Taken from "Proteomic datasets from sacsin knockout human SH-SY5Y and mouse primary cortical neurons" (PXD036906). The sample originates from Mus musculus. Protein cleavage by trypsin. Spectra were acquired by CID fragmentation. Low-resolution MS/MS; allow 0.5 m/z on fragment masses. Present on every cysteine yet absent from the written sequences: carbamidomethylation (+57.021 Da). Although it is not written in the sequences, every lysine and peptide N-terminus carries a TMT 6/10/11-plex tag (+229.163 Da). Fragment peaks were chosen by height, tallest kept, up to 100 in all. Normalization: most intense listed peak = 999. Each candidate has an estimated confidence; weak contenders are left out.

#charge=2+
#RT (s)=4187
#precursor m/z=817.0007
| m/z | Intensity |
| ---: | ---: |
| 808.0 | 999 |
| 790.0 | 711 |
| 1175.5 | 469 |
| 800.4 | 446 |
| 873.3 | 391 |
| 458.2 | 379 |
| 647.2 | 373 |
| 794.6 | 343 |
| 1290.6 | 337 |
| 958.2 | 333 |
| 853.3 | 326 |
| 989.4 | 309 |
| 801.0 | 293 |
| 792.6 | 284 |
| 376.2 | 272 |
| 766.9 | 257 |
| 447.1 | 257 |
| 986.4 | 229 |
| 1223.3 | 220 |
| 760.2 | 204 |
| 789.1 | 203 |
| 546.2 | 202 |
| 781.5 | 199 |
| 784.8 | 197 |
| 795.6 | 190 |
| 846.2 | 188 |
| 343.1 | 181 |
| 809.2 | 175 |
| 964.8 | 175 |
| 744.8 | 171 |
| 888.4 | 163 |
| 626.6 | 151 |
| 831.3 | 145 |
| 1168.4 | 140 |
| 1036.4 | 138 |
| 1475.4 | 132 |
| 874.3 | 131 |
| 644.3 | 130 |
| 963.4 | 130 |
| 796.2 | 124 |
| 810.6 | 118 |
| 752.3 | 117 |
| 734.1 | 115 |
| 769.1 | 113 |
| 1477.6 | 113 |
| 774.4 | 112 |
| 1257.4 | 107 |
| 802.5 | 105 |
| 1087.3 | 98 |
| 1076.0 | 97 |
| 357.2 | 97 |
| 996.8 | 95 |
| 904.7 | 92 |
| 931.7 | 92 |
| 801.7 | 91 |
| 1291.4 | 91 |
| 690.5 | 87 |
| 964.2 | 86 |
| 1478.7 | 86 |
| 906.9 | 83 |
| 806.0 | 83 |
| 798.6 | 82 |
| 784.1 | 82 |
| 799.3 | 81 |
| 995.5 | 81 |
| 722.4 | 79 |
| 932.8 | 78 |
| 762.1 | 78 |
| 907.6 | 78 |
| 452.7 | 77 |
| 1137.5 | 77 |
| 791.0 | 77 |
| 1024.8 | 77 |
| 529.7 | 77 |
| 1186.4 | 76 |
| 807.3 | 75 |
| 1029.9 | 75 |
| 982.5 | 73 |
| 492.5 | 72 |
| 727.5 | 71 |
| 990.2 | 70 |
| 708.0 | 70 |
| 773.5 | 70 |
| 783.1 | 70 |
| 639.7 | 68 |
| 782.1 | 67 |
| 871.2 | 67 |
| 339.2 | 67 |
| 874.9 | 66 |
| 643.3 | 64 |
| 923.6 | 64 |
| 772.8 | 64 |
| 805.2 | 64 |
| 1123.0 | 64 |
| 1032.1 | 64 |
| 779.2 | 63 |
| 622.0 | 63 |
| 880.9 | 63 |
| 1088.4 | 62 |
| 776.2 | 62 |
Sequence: IDSVTGAITVAK, 99%
PTMs: only the fixed ones
Calculated mass: 1631.9864 Da
Cleavages seen: 10 of 11
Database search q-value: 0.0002
Protein: Protocadherin Fat 4 (Fat4, Q2PZL6)
Position in protein: 2204-2215
Residues the ladder does not order: S3-V4
Peak annotations: parent-18^2+ = 808.0, y10 = 1175.5, b7 = 873.3, b2 = 458.2, y4 = 647.2, y11 = 1290.6, y8 = 989.4, y1 = 376.2, y2 = 447.1, b8 = 986.4, y5 = 760.2, y3 = 546.2, b1 = 343.1, y7 = 888.4, y6 = 831.3, b7 isotope = 874.3, b4 = 644.3, b9 = 1087.3, y11 isotope = 1291.4, b10 = 1186.4, y8 isotope = 990.2, b9 isotope = 1088.4